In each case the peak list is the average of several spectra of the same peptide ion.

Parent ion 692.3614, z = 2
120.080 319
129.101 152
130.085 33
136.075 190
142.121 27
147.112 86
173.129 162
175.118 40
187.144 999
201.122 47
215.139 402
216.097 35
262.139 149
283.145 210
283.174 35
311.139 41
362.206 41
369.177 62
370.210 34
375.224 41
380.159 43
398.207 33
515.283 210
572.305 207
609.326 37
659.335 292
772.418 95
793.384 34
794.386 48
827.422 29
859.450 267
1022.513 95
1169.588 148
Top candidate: TIFYSISGPGVDK 0.99
Modified residues: none; Chemical formula: C64H98N14O20; Calculated monoisotopic mass: 1382.7082 Da; Intensity explained: 91%; Backbone bonds with an ion: 9 of 12; Species: Homo sapiens; Order taken from the database: T1-I2, P9-V11
Fragment assignments: 120.080 imm. F | 129.101 y1-18 | 130.085 y1-17 | 136.075 imm. Y | 147.112 y1 | 173.129 internal-SI-28 | 187.144 a2 | 201.122 internal-SI | 215.139 b2 | 262.139 y2 | 283.145 internal-FY-28 | 311.139 internal-FY | 362.206 b3 | 369.177 internal-PGVD | 515.283 y5 | 572.305 y6 | 659.335 y7 | 772.418 y8 | 859.450 y9 | 1022.513 y10 | 1169.588 y11

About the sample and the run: Source species: Homo sapiens. Fragmentation type: HCD.